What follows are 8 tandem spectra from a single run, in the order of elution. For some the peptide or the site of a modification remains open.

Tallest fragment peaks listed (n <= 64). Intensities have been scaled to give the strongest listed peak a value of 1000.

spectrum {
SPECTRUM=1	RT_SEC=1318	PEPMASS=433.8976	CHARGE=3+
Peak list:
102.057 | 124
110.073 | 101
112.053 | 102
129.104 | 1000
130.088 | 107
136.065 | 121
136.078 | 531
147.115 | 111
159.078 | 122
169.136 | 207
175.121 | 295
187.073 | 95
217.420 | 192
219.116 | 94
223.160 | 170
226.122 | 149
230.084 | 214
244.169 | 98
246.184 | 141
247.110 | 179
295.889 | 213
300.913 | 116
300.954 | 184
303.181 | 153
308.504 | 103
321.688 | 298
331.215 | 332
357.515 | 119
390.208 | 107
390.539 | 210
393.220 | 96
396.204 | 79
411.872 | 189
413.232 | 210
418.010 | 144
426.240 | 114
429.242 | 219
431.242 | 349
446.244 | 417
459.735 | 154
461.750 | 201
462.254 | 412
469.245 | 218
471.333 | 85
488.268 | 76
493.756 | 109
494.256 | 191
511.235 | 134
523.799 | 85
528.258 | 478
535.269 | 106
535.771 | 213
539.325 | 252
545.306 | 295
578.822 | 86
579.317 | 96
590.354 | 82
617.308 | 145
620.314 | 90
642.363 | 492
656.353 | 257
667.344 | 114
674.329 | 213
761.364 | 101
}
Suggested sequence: KPAELSGGEQQR, 90%
Mods: none; Backbone bonds with an ion: 7 of 11; Residues the ladder does not order: K1-E4, G8-E9
Peaks accounted for:
- 175.121: y1
- 303.181: y2
- 431.242: y3
- 617.308: y5
- 674.329: y6
- 761.364: y7
- 426.240: b4
- 539.325: b5
- 413.232: y3-H2O
- 102.057: immonium E

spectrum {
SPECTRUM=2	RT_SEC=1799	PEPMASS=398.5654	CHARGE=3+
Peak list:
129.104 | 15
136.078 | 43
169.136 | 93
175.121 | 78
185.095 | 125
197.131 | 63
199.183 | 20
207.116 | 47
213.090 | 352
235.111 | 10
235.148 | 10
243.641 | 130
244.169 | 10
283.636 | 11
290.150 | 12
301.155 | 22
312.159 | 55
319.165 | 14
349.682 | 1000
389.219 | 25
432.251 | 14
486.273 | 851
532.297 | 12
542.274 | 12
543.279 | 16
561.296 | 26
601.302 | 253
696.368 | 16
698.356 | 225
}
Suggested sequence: LINQVVEHNK, 60%; or LITHAPEKER, 5%; or another sequence or form, 35%
The evidence is split between these peptides.
Peaks accounted for under the best match:
- 199.183: a2

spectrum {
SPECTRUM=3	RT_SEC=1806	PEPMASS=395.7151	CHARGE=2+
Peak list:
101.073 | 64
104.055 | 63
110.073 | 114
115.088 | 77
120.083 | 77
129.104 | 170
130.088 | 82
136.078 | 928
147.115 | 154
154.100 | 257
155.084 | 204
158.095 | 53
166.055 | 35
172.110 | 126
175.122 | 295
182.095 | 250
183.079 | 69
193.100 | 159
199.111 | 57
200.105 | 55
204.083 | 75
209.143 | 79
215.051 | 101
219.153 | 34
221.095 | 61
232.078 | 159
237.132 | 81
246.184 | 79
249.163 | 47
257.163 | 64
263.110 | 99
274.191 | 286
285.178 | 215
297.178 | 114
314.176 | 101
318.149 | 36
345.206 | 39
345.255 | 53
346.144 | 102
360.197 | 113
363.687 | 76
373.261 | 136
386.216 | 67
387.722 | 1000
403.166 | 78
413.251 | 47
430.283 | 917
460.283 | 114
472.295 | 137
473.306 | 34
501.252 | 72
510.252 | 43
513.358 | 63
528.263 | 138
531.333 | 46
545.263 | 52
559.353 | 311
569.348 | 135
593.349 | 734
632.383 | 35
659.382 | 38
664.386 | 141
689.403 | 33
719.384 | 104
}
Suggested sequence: AC[Carbamidomethyl]VDVVK, 90%
Mods: carbamidomethylation on C2; Backbone bonds with an ion: 6 of 6; Residues the ladder does not order: none
Peaks accounted for:
- 147.115: y1
- 246.184: y2
- 345.255: y3
- 460.283: y4
- 559.353: y5
- 719.384: y6
- 360.197: y6++
- 232.078: b2
- 129.104: y1-H2O
- 130.088: y1-NH3
- 204.083: a2

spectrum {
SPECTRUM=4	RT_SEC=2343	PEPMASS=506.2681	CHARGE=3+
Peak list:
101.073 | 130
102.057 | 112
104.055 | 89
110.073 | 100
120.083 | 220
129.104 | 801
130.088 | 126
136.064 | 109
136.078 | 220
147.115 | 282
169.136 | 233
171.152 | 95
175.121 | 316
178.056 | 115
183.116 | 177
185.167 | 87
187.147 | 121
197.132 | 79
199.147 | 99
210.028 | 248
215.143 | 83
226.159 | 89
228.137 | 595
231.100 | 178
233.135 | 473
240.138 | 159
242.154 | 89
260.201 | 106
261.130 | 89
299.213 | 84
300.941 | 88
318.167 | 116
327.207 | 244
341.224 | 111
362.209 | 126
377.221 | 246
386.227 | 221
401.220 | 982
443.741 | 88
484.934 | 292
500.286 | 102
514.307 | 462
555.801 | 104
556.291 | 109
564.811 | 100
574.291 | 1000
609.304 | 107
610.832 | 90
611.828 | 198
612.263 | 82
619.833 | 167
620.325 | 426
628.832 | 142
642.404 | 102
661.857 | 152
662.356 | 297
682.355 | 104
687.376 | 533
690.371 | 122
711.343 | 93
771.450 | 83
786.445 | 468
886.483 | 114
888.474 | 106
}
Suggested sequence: M[Oxidation]LQELDEKLPER, 99%
Mods: oxidation on M1; Backbone bonds with an ion: 9 of 11; Residues the ladder does not order: M1-L2, P10-E11
Peaks accounted for:
- 175.121: y1
- 401.220: y3
- 514.307: y4
- 642.404: y5
- 771.450: y6
- 386.227: y6++
- 886.483: y7
- 443.741: y7++
- 500.286: y8++
- 564.811: y9++
- 628.832: y10++
- 261.130: b2
- 377.221: y6-H2O++
- 555.801: y9-H2O++
- 556.291: y9-NH3++
- 619.833: y10-H2O++
- 620.325: y10-NH3++
- 197.132: b2-CH4SO
- 682.355: b6-CH4SO
- 233.135: a2
- 484.934: p-CH4SO+++
- 101.073: immonium Q
- 102.057: immonium E
- 104.055: immonium M

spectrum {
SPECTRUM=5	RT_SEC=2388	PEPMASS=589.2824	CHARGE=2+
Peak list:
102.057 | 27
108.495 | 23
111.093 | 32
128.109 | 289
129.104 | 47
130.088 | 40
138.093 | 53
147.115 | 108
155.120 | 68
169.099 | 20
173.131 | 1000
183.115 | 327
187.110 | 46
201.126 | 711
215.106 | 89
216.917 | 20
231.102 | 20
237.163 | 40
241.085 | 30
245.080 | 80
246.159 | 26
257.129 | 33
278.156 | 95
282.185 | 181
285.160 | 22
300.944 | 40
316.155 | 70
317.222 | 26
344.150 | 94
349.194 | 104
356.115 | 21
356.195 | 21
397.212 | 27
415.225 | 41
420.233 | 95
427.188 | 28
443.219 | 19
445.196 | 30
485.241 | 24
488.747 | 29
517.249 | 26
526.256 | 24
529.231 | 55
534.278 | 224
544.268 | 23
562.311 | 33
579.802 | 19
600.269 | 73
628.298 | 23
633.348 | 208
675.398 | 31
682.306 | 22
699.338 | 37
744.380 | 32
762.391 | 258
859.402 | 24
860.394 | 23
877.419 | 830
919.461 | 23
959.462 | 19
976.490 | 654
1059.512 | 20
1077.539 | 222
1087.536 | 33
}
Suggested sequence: EEDELNMAVK, 90%
Mods: none; Backbone bonds with an ion: 5 of 9; Residues the ladder does not order: D3-E4, N6-M7, A8-V9
Peaks accounted for:
- 147.115: y1
- 317.222: y3
- 562.311: y5
- 675.398: y6
- 919.461: y8
- 129.104: y1-H2O
- 130.088: y1-NH3
- 241.085: b2-H2O
- 356.115: b3-H2O
- 102.057: a1
- 231.102: a2
Further peaks fit a co-eluting peptide: VTVDEVNAAMK/2 at m/z 588.81, with b2 201.126, y2 278.156, y3 349.194, b4 415.225, y4 420.233, y5 534.278, b5 544.268, y6 633.348, y7 762.391, y8 877.419, y9 976.490, y10 1077.539

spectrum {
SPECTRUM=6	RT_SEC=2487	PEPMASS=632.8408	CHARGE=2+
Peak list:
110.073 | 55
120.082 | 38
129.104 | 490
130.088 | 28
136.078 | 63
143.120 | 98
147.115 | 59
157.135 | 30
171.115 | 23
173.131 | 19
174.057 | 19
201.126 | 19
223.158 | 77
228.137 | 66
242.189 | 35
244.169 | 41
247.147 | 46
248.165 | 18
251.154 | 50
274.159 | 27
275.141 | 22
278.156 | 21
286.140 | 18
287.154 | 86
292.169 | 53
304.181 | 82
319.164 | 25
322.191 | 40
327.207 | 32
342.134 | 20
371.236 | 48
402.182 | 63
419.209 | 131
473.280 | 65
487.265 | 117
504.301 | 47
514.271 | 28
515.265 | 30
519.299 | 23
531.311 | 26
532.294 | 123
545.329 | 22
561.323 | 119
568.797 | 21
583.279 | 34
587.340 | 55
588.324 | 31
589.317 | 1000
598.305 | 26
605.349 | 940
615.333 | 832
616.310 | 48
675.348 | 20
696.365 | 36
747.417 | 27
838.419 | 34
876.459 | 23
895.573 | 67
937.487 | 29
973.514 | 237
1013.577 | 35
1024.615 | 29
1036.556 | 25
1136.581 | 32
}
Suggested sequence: KYPEDIQLMK, 90%
Mods: none; Backbone bonds with an ion: 7 of 9; Residues the ladder does not order: D5-I6, Q7-L8
Peaks accounted for:
- 147.115: y1
- 278.156: y2
- 519.299: y4
- 747.417: y6
- 876.459: y7
- 973.514: y8
- 487.265: y8++
- 1136.581: y9
- 568.797: y9++
- 292.169: b2
- 129.104: y1-H2O
- 130.088: y1-NH3
- 274.159: b2-H2O
- 275.141: b2-NH3
- 136.078: immonium Y

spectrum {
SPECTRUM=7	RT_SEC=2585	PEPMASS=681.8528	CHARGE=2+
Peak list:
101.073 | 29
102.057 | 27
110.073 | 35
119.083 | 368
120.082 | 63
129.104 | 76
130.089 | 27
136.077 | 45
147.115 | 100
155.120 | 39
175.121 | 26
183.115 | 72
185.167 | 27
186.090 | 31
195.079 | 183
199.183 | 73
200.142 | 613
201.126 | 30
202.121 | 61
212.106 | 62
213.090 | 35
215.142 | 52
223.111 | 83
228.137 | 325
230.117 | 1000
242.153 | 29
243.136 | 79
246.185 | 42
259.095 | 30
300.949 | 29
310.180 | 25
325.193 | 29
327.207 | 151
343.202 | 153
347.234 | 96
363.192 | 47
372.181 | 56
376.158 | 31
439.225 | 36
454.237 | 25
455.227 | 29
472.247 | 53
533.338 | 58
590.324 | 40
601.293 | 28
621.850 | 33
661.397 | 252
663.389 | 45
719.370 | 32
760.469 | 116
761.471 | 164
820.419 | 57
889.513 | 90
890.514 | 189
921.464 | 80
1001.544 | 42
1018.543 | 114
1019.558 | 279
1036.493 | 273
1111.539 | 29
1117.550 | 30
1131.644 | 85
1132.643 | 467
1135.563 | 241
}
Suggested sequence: NLVDTTENLTDK, 99%
Mods: none; Backbone bonds with an ion: 8 of 11; Residues the ladder does not order: N1-L2, N8-L9, T10-D11
Peaks accounted for:
- 147.115: y1
- 363.192: y3
- 590.324: y5
- 719.370: y6
- 820.419: y7
- 921.464: y8
- 1036.493: y9
- 1135.563: y10
- 228.137: b2
- 327.207: b3
- 129.104: y1-H2O
- 130.089: y1-NH3
- 1117.550: y10-H2O
- 310.180: b3-NH3
- 200.142: a2
- 102.057: immonium E

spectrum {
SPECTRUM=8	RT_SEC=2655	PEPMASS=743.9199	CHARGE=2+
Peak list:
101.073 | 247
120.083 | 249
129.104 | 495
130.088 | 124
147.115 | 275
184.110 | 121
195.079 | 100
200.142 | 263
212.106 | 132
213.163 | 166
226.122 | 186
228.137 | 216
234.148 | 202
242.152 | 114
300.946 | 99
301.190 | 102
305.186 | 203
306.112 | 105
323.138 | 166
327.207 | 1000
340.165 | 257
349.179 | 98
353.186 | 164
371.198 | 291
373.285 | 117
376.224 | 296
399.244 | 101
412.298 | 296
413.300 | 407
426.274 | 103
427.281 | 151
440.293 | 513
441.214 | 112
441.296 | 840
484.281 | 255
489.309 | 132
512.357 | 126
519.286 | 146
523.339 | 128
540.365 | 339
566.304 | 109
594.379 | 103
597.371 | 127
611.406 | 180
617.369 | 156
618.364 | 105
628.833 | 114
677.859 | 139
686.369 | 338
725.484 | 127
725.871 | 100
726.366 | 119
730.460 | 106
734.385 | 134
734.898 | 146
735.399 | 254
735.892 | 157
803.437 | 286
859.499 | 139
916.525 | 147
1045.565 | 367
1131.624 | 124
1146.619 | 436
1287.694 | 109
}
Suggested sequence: KAEELLGQVGLSDK, 90%
Mods: none; Backbone bonds with an ion: 7 of 13; Residues the ladder does not order: K1-A2, E3-L5, G7-Q8, G10-L11, S12-D13
Peaks accounted for:
- 147.115: y1
- 349.179: y3
- 519.286: y5
- 618.364: y6
- 803.437: y8
- 916.525: y9
- 1287.694: y12
- 200.142: b2
- 129.104: y1-H2O
- 130.088: y1-NH3
- 301.190: a3
- 735.399: p-NH3++
- 101.073: immonium Q

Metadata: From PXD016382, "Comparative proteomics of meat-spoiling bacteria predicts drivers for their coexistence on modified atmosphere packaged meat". enzyme=trypsin. Setup: Q Exactive HF-X, HCD.